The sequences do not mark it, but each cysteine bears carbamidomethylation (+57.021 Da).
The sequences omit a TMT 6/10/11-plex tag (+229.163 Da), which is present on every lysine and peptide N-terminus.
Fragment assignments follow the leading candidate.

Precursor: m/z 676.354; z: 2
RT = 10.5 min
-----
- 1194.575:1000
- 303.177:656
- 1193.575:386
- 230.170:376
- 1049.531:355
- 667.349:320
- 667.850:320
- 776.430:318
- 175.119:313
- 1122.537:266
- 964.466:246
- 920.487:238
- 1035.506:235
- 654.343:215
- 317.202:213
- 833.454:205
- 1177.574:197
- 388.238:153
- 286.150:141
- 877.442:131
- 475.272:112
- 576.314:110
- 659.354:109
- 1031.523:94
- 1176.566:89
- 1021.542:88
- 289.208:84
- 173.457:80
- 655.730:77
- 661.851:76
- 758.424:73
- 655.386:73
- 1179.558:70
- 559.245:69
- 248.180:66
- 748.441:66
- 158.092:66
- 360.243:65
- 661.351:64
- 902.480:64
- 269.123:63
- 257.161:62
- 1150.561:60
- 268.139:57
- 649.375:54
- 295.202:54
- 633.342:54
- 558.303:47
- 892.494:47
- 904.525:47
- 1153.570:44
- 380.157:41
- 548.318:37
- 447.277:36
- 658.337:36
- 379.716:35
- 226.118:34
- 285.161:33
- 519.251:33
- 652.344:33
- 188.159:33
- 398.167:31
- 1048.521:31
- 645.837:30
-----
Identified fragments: y1 175.119, y2 303.177, y4 519.251, y8 877.442, y9 964.466, y10 1035.506, b1 317.202, b2 388.238, b3 475.272, b4 576.314, b6 776.430, b7 833.454, b8 920.487, b9 1049.531, y1-NH3 158.092, y2-NH3 286.150, y5-NH3 559.245, b4-H2O 558.303, b5-H2O 659.354, b6-H2O 758.424, b8-H2O 902.480, b9-H2O 1031.523, a1 289.208, a2 360.243, a3 447.277, a6 748.441, a8 892.494, p-H2O^2 667.349, intact tag 230.170, p-H2O^2 M+1 667.850
Candidate: SASTTVGSEQR (0.99)
PTMs: only the fixed ones
Monoisotopic mass: 1350.6942 Da
Intensity explained: 59%
Bonds covered: 9 of 10
Measured neutral mass: 1350.693 Da
Cleavage: one end was not made by the enzyme

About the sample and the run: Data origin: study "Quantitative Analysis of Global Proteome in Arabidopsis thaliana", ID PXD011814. Sample source (organism): Arabidopsis thaliana. The protease used was trypsin. Mass spectrometer: Q Exactive. Fragmentation method: HCD.